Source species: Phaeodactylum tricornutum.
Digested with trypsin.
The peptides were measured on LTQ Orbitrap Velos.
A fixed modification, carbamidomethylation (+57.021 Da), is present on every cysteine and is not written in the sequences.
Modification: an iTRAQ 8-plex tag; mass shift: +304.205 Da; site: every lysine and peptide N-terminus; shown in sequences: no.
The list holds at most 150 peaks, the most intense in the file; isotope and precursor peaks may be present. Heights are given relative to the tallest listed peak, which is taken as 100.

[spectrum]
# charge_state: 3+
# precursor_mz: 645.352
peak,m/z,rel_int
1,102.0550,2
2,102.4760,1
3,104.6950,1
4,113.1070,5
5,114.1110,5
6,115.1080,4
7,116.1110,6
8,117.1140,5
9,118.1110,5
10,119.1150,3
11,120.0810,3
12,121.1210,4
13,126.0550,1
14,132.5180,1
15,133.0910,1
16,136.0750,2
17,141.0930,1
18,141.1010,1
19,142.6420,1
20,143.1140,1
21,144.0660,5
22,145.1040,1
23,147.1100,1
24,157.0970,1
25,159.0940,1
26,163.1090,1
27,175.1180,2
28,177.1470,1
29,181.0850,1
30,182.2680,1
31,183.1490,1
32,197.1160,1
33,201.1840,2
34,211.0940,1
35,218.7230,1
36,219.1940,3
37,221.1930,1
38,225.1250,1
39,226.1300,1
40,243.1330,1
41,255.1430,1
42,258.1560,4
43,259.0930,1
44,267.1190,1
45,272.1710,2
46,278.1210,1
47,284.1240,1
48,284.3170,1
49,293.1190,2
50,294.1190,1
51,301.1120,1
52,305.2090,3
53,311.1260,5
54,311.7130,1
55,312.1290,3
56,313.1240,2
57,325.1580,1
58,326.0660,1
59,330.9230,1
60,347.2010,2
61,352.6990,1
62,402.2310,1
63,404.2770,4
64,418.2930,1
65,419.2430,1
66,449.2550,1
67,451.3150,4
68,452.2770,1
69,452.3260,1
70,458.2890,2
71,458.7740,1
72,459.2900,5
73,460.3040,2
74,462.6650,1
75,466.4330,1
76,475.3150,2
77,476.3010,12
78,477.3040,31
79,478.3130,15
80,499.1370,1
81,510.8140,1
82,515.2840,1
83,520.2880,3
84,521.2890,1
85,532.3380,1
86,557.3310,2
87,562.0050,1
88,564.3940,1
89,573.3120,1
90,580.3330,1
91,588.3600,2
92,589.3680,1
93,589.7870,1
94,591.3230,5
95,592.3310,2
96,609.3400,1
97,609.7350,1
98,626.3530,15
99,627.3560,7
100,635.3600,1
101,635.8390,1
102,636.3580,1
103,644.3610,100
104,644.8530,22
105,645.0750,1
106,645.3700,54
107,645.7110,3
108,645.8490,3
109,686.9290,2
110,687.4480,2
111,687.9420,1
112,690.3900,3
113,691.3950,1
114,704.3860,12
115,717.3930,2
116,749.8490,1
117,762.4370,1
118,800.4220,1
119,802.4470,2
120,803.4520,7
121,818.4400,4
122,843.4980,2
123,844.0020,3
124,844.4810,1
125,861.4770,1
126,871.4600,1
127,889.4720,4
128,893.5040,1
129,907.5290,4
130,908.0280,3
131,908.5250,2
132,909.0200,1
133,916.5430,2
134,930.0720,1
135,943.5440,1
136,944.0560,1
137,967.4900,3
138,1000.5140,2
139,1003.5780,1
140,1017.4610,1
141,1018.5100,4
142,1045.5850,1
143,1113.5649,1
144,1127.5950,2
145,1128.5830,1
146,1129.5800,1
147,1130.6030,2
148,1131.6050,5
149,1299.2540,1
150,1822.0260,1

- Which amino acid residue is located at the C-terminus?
  It is arginine (R).

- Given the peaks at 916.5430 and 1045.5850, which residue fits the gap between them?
  The peaks are 129.0420 apart, matching glutamate (E) with residue mass 129.0426.

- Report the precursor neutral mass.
  The neutral mass is 1933.034 Da, from (m/z − 1.00728) × 3.

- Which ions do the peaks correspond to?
  y(1): 175.1180
y(3): 347.2010
y(6): 717.3930
y(7): 818.4400
y(8): 889.4720
y(9): 1018.5100
y(10): 1131.6050
b(1): 404.2770
b(2): 475.3150
b(4): 704.3860
b(5): 803.4520
b(6): 916.5430
b(7): 1045.5850
y(2)-H2O: 258.1560
y(7)-H2O: 800.4220
y(8)-H2O: 871.4600
y(9)-H2O: 1000.5140
y(10)-H2O: 1113.5649
int. AND: 301.1120
Imm-E: 102.0550
intact tag: 305.2090
reporter: 113.1070
reporter: 114.1110
reporter: 115.1080
reporter: 116.1110
reporter: 117.1140
reporter: 118.1110
reporter: 119.1150
reporter: 121.1210

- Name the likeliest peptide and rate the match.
  1. VANDVLEATEQIATR | 99%